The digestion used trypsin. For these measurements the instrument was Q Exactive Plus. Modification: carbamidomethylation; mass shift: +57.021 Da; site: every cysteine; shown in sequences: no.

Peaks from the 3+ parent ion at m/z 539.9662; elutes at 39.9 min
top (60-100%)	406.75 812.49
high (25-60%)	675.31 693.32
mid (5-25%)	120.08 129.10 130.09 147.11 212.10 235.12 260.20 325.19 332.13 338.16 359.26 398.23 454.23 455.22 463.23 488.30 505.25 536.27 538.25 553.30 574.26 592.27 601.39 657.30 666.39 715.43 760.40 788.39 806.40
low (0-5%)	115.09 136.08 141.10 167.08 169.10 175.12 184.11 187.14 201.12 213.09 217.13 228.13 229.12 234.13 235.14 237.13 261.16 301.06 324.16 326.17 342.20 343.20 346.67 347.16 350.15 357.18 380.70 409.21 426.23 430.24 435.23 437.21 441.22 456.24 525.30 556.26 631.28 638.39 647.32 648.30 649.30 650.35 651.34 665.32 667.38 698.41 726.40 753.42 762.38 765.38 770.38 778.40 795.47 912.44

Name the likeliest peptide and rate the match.
HPDLETIPNLEVIK (0.99)

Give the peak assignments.
  129.10 y1-H2O
  130.09 y1-NH3
  147.11 y1
  184.11 internal PN-CO
  201.12 internal DL-CO
  212.10 internal PN
  213.09 internal PD
  228.13 internal NL
  229.12 internal DL
  235.12 b2
  260.20 y2
  325.19 internal IPN
  326.17 internal PDL
  332.13 b3-H2O
  338.16 b6-H2O 2+
  342.20 internal LEV
  347.16 b6 2+
  350.15 b3
  357.18 internal NLE
  359.26 y3
  398.23 y7-NH3 2+
  406.75 y7 2+
  426.23 internal TIPN
  435.23 a4
  454.23 internal PNLE
  456.24 internal NLEV
  463.23 b4
  488.30 y4
  553.30 internal PNLEV
  556.26 internal PDLET
  574.26 b5-H2O
  592.27 b5
  601.39 y5
  665.32 a6
  675.31 b6-H2O
  693.32 b6
  698.41 y6-NH3
  715.43 y6
  778.40 a7
  788.39 b7-H2O
  806.40 b7
  812.49 y7

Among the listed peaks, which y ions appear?
y1, y2, y3, y4, y5, y6 and y7.